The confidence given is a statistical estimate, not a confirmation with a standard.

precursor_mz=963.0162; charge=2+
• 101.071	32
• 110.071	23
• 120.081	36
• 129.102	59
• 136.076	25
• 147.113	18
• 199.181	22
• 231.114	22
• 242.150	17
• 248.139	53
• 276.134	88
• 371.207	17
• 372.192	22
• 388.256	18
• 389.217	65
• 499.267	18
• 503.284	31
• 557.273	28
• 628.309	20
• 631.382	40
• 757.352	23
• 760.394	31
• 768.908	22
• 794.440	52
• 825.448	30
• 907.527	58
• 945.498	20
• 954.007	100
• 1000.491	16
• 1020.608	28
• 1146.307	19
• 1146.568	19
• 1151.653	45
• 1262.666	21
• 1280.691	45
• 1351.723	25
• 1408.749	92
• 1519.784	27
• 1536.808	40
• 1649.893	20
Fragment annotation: y(1) +K (147.11), y(3) +LQ (388.26), y(4) +D (503.28), y(5) +K (631.38), y(6) +Y (794.44), y(7) +L (907.53), y(8) +I (1020.61), y(9) +M (1151.65), y(10) +E (1280.69), y(11) +A (1351.72), y(12) +G (1408.75), y(13) +Q (1536.81), y(13)^2 (768.91), y(14) +I (1649.89), y(14)^2 (825.45), b(2) +QF (276.13), b(3) +I (389.22), y(1)-18 (129.10), b(3)-18 (371.21), b(3)-17 (372.19), b(4)-18 (499.27), b(5)-17 (557.27), b(6)-17 (628.31), b(7)-17 (757.35), b(9)-18 (1000.49), a(1) (101.07), a(2) (248.14), precursor-18^2 (954.01), int(IQ) (242.15), immonium F (120.08), immonium Y (136.08)
Candidates, best first:
1) QFIQGAEMILYKDLQK (99%)
Chemical formula: C88H141N21O25S; Calculated mass: 1924.0128 Da; Precursor error: +2.6 ppm; Explained intensity: 85%; Protein match: Glycosyltransferase RgtA/B/C/D-like domain-containing protein (Amuc_0313, B2UMU9); Protein positions: 605-620; Organism: Akkermansia muciniphila; Measured neutral mass: 1924.018 Da

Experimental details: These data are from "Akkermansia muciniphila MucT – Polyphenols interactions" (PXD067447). Sample source (organism): Akkermansia muciniphila ATCC BAA-835. Experimental condition: strain: MucT (ATCC BAA-835); material: cells; medium: basal medium; treatment: vehicle control; time: 21 h. Proteins were digested with trypsin. The mass spectrometer used was Orbitrap Exploris 480, with HCD as the fragmentation method.